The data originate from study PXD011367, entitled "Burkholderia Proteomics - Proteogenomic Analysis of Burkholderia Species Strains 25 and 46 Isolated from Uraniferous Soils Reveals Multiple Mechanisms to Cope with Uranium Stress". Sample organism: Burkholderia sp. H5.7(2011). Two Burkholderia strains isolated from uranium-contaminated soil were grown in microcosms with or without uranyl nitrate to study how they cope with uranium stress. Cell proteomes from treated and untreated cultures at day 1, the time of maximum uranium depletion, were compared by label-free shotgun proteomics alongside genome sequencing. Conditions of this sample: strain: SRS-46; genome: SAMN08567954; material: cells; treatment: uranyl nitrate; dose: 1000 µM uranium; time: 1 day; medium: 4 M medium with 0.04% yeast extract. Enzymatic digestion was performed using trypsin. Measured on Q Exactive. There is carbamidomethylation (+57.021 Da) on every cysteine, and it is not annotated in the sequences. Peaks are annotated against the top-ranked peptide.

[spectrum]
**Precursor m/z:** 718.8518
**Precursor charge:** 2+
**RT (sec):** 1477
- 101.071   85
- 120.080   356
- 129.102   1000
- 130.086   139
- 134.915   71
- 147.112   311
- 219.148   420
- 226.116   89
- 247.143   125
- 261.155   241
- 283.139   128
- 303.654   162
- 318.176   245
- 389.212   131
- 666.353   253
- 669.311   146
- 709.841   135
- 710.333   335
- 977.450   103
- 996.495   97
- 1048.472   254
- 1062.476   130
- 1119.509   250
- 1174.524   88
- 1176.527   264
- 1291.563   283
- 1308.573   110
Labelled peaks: y(1) +K 147.112; y(2) +N 261.155; y(3) +G 318.176; y(4) +A 389.212; y(10) 1062.476; y(12)(2+) +FQ 669.311; b(2) +VF 247.143; b(8) 977.450; b(9) +A 1048.472; b(10) +A 1119.509; b(11) +G 1176.527; y(1)-18 129.102; y(1)-17 130.086; a(2) 219.148; p-18(2+) 709.841; p-17(2+) 710.333; imm. Q 101.071; imm. F 120.080
Top candidate: VFQGEREMAAGNK
Estimated confidence: very strong, 99%
Formula: C60H97N19O20S | Theoretical neutral mass: 1435.6878 Da | Matched intensity: 78% | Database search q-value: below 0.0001